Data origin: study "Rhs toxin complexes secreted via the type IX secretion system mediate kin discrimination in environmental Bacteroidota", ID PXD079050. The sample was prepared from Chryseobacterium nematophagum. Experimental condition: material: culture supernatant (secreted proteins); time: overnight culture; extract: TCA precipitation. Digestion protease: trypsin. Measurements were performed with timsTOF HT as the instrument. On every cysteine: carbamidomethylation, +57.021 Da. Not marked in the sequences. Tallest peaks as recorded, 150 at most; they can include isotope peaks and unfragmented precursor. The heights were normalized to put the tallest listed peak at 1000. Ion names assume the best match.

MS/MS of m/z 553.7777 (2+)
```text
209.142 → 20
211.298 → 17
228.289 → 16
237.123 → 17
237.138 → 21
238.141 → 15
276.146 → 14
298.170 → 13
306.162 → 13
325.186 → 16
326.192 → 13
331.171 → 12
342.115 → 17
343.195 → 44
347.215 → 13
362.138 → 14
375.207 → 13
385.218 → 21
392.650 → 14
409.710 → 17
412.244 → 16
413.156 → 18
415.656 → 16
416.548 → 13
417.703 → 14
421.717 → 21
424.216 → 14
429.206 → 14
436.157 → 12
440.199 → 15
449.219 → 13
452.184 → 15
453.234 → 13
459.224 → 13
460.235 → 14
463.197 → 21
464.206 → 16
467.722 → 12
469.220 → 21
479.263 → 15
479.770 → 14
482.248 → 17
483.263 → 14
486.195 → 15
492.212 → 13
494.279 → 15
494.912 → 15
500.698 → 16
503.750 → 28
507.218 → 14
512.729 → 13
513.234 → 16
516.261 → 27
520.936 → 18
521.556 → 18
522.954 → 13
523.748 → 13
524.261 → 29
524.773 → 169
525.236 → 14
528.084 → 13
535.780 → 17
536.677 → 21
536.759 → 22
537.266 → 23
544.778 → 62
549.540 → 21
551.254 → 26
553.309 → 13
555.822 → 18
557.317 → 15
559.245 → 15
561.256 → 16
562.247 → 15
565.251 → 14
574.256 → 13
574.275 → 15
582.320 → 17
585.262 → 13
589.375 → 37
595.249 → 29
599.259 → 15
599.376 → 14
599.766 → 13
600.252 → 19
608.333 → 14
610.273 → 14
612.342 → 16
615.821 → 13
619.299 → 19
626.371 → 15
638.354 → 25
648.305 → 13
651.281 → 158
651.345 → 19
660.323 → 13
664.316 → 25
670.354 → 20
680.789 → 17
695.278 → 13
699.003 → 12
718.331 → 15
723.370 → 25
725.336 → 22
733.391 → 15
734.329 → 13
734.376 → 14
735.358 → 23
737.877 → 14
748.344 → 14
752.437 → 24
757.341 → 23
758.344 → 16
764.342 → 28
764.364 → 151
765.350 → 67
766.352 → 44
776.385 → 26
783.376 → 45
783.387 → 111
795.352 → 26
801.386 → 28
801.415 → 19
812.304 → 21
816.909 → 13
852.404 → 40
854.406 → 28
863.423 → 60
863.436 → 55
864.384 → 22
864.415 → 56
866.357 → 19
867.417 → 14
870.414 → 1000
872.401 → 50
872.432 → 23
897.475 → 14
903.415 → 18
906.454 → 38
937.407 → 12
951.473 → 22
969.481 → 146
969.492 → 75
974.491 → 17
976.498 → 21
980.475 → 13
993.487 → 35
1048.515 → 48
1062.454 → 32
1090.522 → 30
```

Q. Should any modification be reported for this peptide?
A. No modifications to list.

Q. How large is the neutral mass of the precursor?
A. (m/z − 1.00728) × 2 = 1105.541 Da.

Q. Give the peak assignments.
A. y2 +MR 306.16; y3 +Y 469.22; y7 783.39; y8 +S 870.41; y9 +V 969.48; b2 +HV 237.14; b6 525.24; b8 +LY 801.39; y8-H2O 852.40; y9-H2O 951.47; b8-H2O 783.38; a2 209.14; p-H2O^2+ 544.78

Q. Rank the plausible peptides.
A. HVSGGSLYMR
How sure: 98%